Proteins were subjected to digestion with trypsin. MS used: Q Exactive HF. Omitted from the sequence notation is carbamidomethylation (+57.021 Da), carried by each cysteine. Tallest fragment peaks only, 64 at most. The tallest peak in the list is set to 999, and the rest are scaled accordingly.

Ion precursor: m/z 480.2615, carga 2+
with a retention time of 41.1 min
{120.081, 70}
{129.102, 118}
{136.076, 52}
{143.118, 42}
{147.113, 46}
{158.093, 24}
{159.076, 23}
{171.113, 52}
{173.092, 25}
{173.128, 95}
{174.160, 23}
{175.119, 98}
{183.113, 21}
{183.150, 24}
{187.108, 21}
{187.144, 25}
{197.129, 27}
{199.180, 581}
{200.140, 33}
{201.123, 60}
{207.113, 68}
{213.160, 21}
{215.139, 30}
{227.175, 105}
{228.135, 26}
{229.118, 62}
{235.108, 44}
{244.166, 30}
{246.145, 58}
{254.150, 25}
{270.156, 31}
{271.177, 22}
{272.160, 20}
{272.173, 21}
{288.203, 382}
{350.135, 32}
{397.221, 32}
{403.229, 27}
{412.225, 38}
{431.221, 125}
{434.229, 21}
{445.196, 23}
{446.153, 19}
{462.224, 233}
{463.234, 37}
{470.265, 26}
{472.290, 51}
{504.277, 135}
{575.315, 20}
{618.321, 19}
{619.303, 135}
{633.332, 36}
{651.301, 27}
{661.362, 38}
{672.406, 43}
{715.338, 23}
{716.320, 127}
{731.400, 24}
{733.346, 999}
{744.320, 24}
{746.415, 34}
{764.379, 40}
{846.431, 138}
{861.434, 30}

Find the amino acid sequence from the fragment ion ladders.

The 2+ precursor at m/z 480.2615 corresponds to a neutral mass of 958.508 Da.

Stepping through the y ions from the C-terminus, beginning from water plus a proton (19.018):
y1 175.119: +156.101 = R
y2 288.203: +113.084 = L/I
y3 403.229: +115.026 = D
y4 504.277: +101.048 = T
y5 619.303: +115.026 = D
y6 733.346: +114.043 = N
y7 846.431: +113.085 = L/I
The whole peptide (MH+) lies 113.08 above the last y ion, matching L/I

Spectrum assigned to LINDTDLR (calc. 958.508 Da). Telling L from I takes more than these masses.

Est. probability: 0.99
Peaks accounted for: y1 +R = 175.119 | y2 +L = 288.203 | y3 +D = 403.229 | y4 +T = 504.277 | y5 +D = 619.303 | y6 +N = 733.346 | y7 +I = 846.431 | b2 +LI = 227.175 | y1-NH3 = 158.093 | y2-NH3 = 271.177 | y6-H2O = 715.338 | y6-NH3 = 716.320 | a2 = 199.180 | internal-IN-CO = 200.140 | internal-DL-CO = 201.123 | internal-IN = 228.135 | internal-DL = 229.118 | internal-NDTD = 446.153